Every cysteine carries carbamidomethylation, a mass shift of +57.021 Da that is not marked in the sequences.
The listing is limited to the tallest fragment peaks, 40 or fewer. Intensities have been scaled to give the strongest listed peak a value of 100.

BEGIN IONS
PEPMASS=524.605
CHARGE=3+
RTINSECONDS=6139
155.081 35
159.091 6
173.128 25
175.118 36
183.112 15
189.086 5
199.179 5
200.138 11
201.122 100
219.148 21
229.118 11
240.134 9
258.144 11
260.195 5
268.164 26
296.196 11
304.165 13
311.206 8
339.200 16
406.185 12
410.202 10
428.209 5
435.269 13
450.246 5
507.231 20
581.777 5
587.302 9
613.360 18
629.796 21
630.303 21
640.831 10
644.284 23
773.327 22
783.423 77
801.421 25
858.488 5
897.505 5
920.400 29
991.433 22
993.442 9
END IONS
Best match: ISLPGLAFEHTACR
Probability: 0.50
Alternative assignments: LSLPGLAFEHTACR (0.50)
The I/L forms fit the peaks equally well.
Precursor neutral mass: 1570.793 Da
Assigned peaks, taking the likeliest candidate: 175.118: y1, 406.185: y3, 507.231: y4, 644.284: y5, 773.327: y6, 920.400: y7, 991.433: y8, 629.796: y11++, 201.122: b2, 183.112: b2-H2O, 296.196: b3-H2O, 173.128: a2, 155.081: internal PG, 268.164: internal LPG, 339.200: internal PGLA, 630.303: y11++ isotope

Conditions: The digest was prepared with trypsin. Acquisition was done on Q Exactive.